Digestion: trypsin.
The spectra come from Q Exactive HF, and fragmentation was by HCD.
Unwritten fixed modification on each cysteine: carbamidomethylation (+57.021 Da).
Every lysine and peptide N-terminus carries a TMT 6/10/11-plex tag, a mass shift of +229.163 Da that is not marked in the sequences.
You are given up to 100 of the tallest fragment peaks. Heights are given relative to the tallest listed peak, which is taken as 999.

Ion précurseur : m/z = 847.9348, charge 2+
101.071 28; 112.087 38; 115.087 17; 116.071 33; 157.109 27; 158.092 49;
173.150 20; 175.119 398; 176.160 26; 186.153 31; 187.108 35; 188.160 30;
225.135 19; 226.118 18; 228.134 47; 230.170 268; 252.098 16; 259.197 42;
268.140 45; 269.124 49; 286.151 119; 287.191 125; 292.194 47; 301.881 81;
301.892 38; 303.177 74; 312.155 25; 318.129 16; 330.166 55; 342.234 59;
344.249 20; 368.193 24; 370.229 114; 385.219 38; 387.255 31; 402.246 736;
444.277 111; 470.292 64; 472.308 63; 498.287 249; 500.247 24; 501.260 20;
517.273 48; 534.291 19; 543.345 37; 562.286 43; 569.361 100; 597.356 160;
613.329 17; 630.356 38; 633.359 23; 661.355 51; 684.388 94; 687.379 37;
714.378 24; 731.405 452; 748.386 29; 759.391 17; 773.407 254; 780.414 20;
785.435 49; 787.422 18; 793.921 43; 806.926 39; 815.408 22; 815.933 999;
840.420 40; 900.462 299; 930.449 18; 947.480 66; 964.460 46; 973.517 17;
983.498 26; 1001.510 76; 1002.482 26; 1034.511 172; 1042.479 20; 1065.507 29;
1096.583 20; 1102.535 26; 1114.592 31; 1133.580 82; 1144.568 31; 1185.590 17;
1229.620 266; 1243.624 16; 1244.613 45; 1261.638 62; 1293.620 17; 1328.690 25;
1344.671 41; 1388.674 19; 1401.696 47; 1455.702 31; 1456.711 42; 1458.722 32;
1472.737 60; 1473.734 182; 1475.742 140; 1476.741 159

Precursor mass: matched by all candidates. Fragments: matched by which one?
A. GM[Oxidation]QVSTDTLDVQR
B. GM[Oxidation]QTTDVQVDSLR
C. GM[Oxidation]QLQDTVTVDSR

A fits best. Matches among the b and y ions: 17 for A, 5 for B and 5 for C.

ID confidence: 99%
Identified fragments:
y1 175.119
y2 303.177
y3 402.246
y4 517.273
y5 630.356
y6 731.405
y8 947.480
y9 1034.511
y10 1133.580
y11 1261.638
b1 287.191
b3 562.286
b4 661.355
b5 748.386
b7 964.460
b8 1065.507
b10 1293.620
y1-H2O 157.109
y1-NH3 158.092
y2-NH3 286.151
y3-NH3 385.219
y4-NH3 500.247
y5-NH3 613.329
y6-NH3 714.378
y8-NH3 930.449
y11-H2O 1243.624
y11-NH3 1244.613
y12-CH4SO 1344.671
b2-CH4SO 370.229
b3-CH4SO 498.287
b4-CH4SO 597.356
b5-CH4SO 684.388
b6-CH4SO 785.435
b7-CH4SO 900.462
b8-CH4SO 1001.510
b9-CH4SO 1114.592
b10-CH4SO 1229.620
b11-CH4SO 1328.690
a1 259.197
a3 534.291
a4 633.359
p-CH4SO++ 815.933
DTL-H2O internal 312.155
TDT internal 318.129
DTL internal 330.166
Imm-Q 101.071
Imm-R-NH3 112.087
tag ion 230.170